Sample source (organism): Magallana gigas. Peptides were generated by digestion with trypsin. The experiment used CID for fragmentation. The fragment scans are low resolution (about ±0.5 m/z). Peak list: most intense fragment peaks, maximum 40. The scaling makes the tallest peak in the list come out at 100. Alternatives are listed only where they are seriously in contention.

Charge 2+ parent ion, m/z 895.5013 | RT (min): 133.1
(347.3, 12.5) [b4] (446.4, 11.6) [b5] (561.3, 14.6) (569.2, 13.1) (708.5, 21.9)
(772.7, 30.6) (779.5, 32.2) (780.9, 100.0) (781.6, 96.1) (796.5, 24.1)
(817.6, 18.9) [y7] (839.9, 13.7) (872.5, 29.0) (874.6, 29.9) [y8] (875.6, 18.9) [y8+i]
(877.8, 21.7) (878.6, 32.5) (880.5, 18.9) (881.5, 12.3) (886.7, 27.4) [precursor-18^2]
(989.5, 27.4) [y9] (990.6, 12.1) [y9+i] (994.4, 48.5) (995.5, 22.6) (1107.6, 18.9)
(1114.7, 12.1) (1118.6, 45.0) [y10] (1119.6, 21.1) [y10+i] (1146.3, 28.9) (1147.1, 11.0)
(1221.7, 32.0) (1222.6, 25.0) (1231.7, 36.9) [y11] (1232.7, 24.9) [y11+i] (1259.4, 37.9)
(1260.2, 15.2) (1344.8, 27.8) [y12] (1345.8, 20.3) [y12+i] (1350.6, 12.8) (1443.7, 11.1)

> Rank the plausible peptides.
TGSTVIIEDGPLTFVIK
Posterior probability: 99%